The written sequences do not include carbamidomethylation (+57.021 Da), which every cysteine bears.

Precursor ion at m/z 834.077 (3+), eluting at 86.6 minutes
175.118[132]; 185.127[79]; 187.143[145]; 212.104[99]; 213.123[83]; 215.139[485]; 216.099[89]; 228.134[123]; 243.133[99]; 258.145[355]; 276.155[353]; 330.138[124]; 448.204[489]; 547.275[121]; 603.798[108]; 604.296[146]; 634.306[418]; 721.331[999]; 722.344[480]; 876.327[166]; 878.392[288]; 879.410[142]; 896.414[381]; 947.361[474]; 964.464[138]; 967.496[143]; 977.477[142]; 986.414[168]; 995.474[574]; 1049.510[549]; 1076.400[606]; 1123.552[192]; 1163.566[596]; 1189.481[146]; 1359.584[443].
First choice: ELGTAHSAEVQTLNSQISSVGDEK
How sure: high
PTMs: none; Molecular formula: C103H170N30O42; Calculated mass: 2499.2089 Da; Cleavages seen: 11 of 23; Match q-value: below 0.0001; Organism: Glycine max; Observed mass: 2499.209 Da
Fragment annotation: 215.139 (a2) | 216.099 (int SQ) | 228.134 (int VQ) | 243.133 (b2) | 258.145 (y2-H2O) | 276.155 (y2) | 330.138 (int NSQ) | 448.204 (y4) | 547.275 (y5) | 603.798 (b12-H2O^2) | 604.296 (b12-H2O^2 M+1) | 634.306 (y6) | 721.331 (y7) | 878.392 (b9-H2O) | 896.414 (b9) | 977.477 (b19^2) | 995.474 (b10) | 1049.510 (y10) | 1123.552 (b11) | 1163.566 (y11)

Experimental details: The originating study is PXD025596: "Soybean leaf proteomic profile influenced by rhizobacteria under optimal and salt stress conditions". Sample: Glycine max. Proteolysis was carried out with trypsin. Measured on Q Exactive HF.